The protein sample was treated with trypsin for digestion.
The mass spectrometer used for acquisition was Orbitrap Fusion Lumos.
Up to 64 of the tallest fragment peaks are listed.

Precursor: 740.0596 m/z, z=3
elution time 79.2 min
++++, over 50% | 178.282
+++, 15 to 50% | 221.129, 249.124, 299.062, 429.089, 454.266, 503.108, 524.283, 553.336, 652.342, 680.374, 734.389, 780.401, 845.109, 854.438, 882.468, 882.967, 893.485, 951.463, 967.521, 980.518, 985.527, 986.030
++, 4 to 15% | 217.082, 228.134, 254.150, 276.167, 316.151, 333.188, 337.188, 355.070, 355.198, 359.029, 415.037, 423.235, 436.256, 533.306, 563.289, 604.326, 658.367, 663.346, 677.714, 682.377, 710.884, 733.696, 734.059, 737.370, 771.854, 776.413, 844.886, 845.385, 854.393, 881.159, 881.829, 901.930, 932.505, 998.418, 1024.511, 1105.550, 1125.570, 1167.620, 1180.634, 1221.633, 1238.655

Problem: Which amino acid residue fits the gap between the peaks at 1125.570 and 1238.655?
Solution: The difference is 113.085, which corresponds to leucine or isoleucine (L/I), residue mass 113.084.

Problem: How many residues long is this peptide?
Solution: Number of residues: 19.

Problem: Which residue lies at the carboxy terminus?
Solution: Arginine (R).

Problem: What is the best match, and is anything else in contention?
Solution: {"TFADLNHIVNLSLQQTFTR": "secure"}

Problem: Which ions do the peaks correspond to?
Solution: 221.129 = a2+, 249.124 = b2+, 276.167 = y2+, 423.235 = y3+, 524.283 = y4+, 563.289 = b10++, 604.326 = y10++, 652.342 = y5+, 663.346 = b12++, 710.884 = b13-H2O++, 734.059 = precursor-H2O+++, 734.389 = precursor-NH3+++, 780.401 = y6+, 893.485 = y7+, 980.518 = y8+, 985.527 = y17++, 986.030 = y17++ isotope, 1125.570 = b10+, 1221.633 = b11-NH3+, 1238.655 = b11+

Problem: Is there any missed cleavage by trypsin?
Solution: There are none.

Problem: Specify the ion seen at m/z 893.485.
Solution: The ion observed at m/z 893.485 is y7+. It represents the last 7 residues (LQQTFTR), charge 1+.

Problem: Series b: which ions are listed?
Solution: b2, b10, b11 and b12.

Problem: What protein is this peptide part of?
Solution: Protein translocase subunit SecDF (secDF, O32047), residues 656 to 674.